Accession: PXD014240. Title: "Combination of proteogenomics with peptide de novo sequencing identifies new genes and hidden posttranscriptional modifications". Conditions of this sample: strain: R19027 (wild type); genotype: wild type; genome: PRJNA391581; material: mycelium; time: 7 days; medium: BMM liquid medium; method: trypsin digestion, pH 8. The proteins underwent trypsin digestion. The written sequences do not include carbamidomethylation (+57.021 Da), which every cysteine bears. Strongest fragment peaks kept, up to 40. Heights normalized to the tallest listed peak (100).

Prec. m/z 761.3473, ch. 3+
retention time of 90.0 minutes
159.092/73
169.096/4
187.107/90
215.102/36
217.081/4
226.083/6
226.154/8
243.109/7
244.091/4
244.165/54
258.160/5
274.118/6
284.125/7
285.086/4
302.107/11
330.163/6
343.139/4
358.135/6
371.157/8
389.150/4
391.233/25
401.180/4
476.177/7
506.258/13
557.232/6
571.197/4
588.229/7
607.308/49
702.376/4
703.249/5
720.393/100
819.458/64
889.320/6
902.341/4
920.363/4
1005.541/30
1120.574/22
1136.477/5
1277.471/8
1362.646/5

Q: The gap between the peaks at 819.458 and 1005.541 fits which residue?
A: The two peaks differ by 186.083; this matches tryptophan (W), residue mass 186.079.

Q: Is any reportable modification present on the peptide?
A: No, none to report.

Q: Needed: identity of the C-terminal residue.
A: Lysine (K)

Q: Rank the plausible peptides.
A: DVSSWDTENQDWVITDFPK, confident, 99%

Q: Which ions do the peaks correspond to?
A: 244.165 y2 +PK | 391.233 y3 +F | 506.258 y4 +D | 607.308 y5 +T | 720.393 y6 +I | 819.458 y7 +V | 1005.541 y8 +W | 1120.574 y9 +D | 215.102 b2 +DV | 920.363 b8 | 226.154 y2-18 | 702.376 y6-18 | 284.125 b3-18 | 371.157 b4-18 | 557.232 b5-18 | 187.107 a2 | 217.081 int. DT | 226.083 int. EN-18 | 243.109 int. NQ | 244.091 int. EN | 274.118 int. SW | 358.135 int. NQD | 401.180 int. DWV | 476.177 int. SSWD | 159.092 imm(W)

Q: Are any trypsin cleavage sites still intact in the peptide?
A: Missed sites: 0.

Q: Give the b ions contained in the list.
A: b2 and b8.

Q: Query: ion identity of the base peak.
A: The ion y6 accounts for m/z 720.393: the last 6 residues (ITDFPK), charge 1+.

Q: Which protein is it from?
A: Beta-glucosidase cel3A (SMACR_04515, A0A8S8ZR20), residues 839 to 857.